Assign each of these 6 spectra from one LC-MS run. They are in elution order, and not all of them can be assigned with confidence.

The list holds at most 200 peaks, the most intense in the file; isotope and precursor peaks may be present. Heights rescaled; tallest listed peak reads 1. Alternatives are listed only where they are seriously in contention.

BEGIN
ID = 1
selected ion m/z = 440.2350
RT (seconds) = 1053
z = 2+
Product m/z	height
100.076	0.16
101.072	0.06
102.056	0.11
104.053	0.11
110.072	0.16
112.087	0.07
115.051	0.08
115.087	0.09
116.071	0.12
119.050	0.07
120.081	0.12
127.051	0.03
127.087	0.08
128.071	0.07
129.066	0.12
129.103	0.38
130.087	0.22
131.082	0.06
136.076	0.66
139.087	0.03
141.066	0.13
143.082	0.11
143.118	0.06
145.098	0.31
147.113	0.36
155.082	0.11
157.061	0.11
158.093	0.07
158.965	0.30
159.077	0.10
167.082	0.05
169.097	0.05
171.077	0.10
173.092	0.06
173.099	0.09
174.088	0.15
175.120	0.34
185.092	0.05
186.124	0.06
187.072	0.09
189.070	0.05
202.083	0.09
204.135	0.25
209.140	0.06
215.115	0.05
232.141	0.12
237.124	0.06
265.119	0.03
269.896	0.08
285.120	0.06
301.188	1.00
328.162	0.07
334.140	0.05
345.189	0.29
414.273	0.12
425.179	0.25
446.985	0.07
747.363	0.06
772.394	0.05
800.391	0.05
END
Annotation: 147.113 = y(1) +K; 204.135 = y(2) +G; 301.188 = y(3) +P; 414.273 = y(4) +L; 202.083 = b(2) +NS; 129.103 = y(1)-H2O; 130.087 = y(1)-NH3; 186.124 = y(2)-H2O; 285.120 = b(3)-H2O; 174.088 = a(2); 136.076 = imm. Y
Assignment: NSTYLPGK
Match confidence: 0.98

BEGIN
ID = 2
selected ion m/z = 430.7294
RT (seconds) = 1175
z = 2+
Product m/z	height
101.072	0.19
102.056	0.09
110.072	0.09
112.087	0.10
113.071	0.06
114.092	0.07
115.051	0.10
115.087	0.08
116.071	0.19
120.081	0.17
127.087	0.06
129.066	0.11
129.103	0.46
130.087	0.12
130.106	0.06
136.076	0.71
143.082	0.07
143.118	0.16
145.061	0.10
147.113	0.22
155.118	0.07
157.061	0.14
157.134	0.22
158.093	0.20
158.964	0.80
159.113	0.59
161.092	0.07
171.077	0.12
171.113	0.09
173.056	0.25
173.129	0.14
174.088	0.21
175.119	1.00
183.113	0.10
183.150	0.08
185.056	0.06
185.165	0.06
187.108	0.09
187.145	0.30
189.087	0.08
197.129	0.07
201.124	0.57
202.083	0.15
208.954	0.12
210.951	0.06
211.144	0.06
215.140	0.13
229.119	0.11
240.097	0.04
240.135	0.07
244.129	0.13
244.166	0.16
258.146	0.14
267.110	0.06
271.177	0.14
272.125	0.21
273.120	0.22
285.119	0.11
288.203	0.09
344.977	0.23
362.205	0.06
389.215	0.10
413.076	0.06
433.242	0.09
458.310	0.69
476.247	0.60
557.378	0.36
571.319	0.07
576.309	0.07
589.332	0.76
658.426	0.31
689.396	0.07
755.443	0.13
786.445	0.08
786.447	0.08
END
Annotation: 175.119 = y(1) +R; 389.215 = y(3) +VD; 476.247 = y(4) +S; 589.332 = y(5) +I; 173.056 = b(2) +DG; 272.125 = b(3) +V; 158.093 = y(1)-NH3; 273.120 = y(2)-NH3; 145.061 = a(2); 244.129 = a(3); 112.087 = imm. R-NH3
Assignment: DGVISVDR
Match confidence: 0.90

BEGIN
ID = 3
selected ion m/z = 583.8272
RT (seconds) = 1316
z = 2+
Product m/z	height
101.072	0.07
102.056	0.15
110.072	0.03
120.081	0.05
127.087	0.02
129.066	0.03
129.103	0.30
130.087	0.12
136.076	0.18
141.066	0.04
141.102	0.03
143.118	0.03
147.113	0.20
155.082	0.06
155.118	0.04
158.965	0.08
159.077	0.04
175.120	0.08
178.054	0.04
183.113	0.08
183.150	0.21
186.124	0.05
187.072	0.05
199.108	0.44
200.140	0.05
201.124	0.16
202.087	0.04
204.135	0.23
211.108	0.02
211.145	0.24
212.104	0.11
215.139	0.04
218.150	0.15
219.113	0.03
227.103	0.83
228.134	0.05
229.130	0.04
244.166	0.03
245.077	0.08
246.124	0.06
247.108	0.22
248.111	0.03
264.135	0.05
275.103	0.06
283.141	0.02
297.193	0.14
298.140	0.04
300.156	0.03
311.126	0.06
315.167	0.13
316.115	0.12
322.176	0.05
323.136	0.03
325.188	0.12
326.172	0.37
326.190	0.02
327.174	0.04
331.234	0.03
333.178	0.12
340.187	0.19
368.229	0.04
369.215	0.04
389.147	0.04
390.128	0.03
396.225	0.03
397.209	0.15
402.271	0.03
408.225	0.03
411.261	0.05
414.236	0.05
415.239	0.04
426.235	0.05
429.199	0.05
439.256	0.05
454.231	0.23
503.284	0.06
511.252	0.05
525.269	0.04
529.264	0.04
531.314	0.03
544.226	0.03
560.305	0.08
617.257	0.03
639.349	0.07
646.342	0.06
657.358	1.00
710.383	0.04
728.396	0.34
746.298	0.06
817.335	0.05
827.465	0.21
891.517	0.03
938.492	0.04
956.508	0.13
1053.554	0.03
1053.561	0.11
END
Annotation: 147.113 = y(1) +K; 204.135 = y(2) +G; 333.178 = y(3) +E; 503.284 = y(5) +GL; 560.305 = y(6) +G; 657.358 = y(7) +P; 728.396 = y(8) +A; 827.465 = y(9) +V; 414.236 = y(9)++; 956.508 = y(10) +E; 1053.554 = y(11) +P; 211.145 = b(2) +LP; 340.187 = b(3) +E; 439.256 = b(4) +V; 129.103 = y(1)-H2O; 130.087 = y(1)-NH3; 186.124 = y(2)-H2O; 315.167 = y(3)-H2O; 639.349 = y(7)-H2O; 710.383 = y(8)-H2O; 938.492 = y(10)-H2O; 322.176 = b(3)-H2O; 183.150 = a(2); 411.261 = a(4); 212.104 = internal PGG; 228.134 = internal GGL; 283.141 = internal APGG; 300.156 = internal EVA; 325.188 = internal VAPG; 326.172 = internal PEV; 397.209 = internal PEVA; 454.231 = internal PGGLE; 511.252 = internal PGGLEG; 102.056 = imm. E; 326.190 = internal VAPG isotope; 327.174 = internal PEV isotope
Assignment: LPEVAPGGLEGK
Match confidence: 0.99

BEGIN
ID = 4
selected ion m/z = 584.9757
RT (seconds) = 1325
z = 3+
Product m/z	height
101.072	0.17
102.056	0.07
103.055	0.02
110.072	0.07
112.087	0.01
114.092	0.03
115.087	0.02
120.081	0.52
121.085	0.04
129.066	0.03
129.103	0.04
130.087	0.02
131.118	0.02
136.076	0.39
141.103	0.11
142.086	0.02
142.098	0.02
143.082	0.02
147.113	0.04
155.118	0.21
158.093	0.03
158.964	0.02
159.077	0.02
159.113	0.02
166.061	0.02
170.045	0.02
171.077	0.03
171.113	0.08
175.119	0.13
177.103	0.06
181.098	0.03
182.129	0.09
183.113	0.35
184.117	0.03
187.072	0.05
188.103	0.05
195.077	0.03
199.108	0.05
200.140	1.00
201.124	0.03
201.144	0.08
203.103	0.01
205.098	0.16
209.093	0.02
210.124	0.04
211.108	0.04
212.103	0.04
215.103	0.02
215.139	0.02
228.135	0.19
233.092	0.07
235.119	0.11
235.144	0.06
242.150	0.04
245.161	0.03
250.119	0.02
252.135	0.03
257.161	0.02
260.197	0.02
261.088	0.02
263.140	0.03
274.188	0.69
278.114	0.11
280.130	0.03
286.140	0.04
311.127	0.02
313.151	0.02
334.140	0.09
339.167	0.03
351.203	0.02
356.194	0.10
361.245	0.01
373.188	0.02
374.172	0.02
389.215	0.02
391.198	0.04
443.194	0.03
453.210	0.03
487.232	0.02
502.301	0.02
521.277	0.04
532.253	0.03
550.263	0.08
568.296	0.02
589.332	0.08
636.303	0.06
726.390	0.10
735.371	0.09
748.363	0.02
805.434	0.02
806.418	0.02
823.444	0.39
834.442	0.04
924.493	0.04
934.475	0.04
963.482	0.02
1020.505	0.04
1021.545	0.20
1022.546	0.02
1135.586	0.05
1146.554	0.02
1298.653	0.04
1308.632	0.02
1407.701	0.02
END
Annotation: 175.119 = y(1) +R; 274.188 = y(2) +V; 389.215 = y(3) +D; 502.301 = y(4) +L; 589.332 = y(5) +S; 726.390 = y(6) +H; 823.444 = y(7) +P; 924.493 = y(8) +T; 1021.545 = y(9) +P; 1135.586 = y(10) +N; 568.296 = y(10)++; 1298.653 = y(11) +Y; 228.135 = b(2) +NI; 356.194 = b(3) +Q; 158.093 = y(1)-NH3; 257.161 = y(2)-NH3; 805.434 = y(7)-H2O; 806.418 = y(7)-NH3; 210.124 = b(2)-H2O; 211.108 = b(2)-NH3; 339.167 = b(3)-NH3; 200.140 = a(2); 171.113 = internal PT-CO; 181.098 = internal PT-H2O; 183.113 = internal SL-H2O; 199.108 = internal PT; 201.124 = internal SL; 212.103 = internal NP; 215.103 = internal DV; 235.119 = internal PH; 235.144 = internal VY-CO; 242.150 = internal IQ; 250.119 = internal YN-CO; 263.140 = internal VY; 278.114 = internal YN; 313.151 = internal NPT; 391.198 = internal QVY; 453.210 = internal HSLD; 550.263 = internal PHSLD; 101.072 = imm. Q; 110.072 = imm. H; 112.087 = imm. R-NH3; 136.076 = imm. Y; 184.117 = internal SL-H2O isotope; 201.144 = a(2) isotope; 1022.546 = y(9) isotope
Assignment: NIQVYNPTPHSLDVR
Match confidence: 0.99

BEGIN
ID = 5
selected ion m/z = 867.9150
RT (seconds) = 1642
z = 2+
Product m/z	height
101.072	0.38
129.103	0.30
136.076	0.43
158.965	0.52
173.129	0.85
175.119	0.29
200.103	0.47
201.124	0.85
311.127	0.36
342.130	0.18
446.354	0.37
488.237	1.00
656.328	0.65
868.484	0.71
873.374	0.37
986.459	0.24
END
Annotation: 488.237 = y(4); 656.328 = y(6) +PA; 873.374 = y(8) +GC(cam); 986.459 = y(9) +L; 201.124 = b(2) +SI; 129.103 = y(1)-H2O; 173.129 = a(2); 200.103 = internal AQ; 342.130 = internal PDE; 101.072 = imm. Q; 136.076 = imm. Y
Assignment: SIAQYWLGC(cam)PAPDEK
Match confidence: 0.90

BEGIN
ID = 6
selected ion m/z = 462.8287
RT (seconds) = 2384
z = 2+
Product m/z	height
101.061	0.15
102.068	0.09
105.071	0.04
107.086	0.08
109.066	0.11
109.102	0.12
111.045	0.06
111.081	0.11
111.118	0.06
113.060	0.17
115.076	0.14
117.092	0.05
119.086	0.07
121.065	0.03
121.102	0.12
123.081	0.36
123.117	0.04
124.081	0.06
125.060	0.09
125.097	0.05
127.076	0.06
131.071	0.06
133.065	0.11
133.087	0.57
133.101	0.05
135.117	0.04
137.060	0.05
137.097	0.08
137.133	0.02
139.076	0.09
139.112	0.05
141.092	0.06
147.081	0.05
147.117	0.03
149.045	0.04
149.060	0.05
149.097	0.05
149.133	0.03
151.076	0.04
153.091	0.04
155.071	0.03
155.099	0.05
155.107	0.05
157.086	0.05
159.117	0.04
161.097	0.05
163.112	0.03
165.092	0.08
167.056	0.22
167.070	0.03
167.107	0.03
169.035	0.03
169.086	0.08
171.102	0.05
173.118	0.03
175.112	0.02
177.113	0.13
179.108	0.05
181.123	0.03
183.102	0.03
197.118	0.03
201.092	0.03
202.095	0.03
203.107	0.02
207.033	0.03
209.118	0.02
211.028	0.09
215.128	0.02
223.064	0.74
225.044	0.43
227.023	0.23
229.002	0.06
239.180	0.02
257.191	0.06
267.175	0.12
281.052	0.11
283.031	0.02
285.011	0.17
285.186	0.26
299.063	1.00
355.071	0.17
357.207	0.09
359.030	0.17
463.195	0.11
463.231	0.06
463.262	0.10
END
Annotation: nothing assigned
Assignment: no peptide assigned

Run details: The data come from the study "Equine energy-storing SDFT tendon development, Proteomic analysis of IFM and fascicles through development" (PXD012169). The sample was prepared from Equus caballus. The sample: material: superficial digital flexor tendon interfascicular matrix; time: foetus (6-9 months gestation). Protein digestion was performed with trypsin. For these measurements the instrument was Q Exactive.